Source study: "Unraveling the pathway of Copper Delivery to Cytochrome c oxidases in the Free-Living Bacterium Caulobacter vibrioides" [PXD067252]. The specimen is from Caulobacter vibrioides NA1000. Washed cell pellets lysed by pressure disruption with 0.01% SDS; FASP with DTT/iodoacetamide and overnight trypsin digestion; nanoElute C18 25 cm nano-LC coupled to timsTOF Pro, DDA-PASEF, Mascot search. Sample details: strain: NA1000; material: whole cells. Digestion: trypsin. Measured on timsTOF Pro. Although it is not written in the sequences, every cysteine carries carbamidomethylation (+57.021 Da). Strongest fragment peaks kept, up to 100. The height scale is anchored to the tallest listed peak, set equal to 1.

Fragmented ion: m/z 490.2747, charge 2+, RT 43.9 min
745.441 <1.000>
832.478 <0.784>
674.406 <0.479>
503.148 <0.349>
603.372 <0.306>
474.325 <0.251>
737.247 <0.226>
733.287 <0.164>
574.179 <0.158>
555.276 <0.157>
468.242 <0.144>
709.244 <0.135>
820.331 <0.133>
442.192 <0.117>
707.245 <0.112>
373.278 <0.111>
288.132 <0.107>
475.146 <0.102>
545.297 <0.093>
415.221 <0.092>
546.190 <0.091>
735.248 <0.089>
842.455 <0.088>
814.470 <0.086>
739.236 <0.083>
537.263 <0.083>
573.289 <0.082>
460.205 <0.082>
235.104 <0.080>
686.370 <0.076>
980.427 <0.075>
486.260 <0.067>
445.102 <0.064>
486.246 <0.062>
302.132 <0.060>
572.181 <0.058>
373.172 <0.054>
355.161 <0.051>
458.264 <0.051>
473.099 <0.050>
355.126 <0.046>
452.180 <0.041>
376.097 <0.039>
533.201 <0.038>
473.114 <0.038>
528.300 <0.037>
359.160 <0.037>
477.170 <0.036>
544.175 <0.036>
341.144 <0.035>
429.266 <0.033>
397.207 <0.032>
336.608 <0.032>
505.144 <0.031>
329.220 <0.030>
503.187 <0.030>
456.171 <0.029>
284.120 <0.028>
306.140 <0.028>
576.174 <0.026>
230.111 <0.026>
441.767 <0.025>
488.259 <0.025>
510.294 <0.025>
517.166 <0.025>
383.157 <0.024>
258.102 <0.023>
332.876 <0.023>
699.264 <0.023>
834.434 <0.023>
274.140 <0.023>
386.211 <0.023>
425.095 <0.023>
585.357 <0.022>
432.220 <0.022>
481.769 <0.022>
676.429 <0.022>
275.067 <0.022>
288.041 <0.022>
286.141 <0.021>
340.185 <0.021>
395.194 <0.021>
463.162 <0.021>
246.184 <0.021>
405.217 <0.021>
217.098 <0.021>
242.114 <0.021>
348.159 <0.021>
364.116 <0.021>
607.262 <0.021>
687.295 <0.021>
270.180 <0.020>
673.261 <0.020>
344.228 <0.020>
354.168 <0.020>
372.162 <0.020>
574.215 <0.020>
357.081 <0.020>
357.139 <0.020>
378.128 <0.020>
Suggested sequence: FSAAETLLK
Posterior probability: 99%
Modifications: none; Calculated monoisotopic mass: 978.5386 Da; Explained intensity: 44%; Backbone bonds with an ion: 6 of 8; From protein: Alanine dehydrogenase (CCNA_03689, A0A0H3CC84); Observed mass: 978.535 Da; Peptide ends: one end was not made by the enzyme; Order not shown by the fragments: L7-K9
Annotation: 373.278 [y3], 474.325 [y4], 603.372 [y5], 674.406 [y6], 745.441 [y7], 832.478 [y8], 235.104 [b2], 306.140 [b3], 607.262 [b6], 585.357 [y5-H2O], 814.470 [y8-H2O], 217.098 [b2-H2O], 288.132 [b3-H2O], 481.769 [parent-NH3++], 230.111 [internal SAA], 284.120 [internal AET-H2O], 302.132 [internal AET], 373.172 [internal AAET]